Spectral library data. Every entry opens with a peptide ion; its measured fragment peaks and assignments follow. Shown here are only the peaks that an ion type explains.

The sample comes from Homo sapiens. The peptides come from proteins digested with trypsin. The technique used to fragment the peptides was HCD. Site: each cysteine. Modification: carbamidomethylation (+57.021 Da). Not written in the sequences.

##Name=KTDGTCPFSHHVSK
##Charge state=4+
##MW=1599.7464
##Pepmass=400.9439
#mz,RA,annotation
110.07,0.88,imm(H)
120.08,0.24,imm(F)
129.10,0.57,y1-H2O
130.09,0.21,y1-NH3
133.04,1.00,imm(C(cam))
147.11,0.32,y1
173.09,0.25,b3^2
216.13,0.11,y2-H2O
234.14,0.38,y2
333.21,0.12,y3
344.15,0.10,int SHH-H2O
345.18,0.08,b3
362.16,0.12,int SHH
461.23,0.12,int SHHV
469.22,0.11,int PFSH
470.28,0.22,y4
485.24,0.54,b5-H2O
503.25,0.38,b5
509.23,0.09,int FSHH
606.28,0.17,int PFSHH
607.33,0.07,y5
694.36,0.36,y6
705.35,0.11,int PFSHHV
841.43,0.24,y7
Estimated confidence: almost certain, 99%

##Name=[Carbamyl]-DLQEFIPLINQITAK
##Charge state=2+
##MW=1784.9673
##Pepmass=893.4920
#mz,RA,annotation
129.10,0.12,y1-H2O
130.09,0.08,y1-NH3
147.11,0.14,y1
183.15,0.07,int IP-CO
201.12,0.19,y2-NH3
211.15,0.10,int IP
218.15,0.06,y2
228.13,0.06,int IN
242.15,0.31,int LQ
243.11,0.05,int NQ
244.13,0.09,a2
258.11,0.36,int QE
272.12,0.25,b2
319.20,0.13,y3
324.23,0.05,int IPL
356.19,0.06,int INQ
371.19,0.23,int LQE
372.19,0.06,a3
382.17,0.11,b3-H2O
400.18,0.28,b3
405.18,0.09,int QEF
511.22,0.06,b4-H2O
512.20,0.05,b4-NH3
518.26,0.05,int LQEF
529.23,0.78,b4
566.33,0.13,int PLINQ
674.39,0.13,y6
676.29,0.12,b5
679.41,0.12,int PLINQI
787.46,0.07,y7
997.61,1.00,y9
1110.70,0.13,y10
1257.75,0.07,y11
Estimated confidence: almost certain, 99%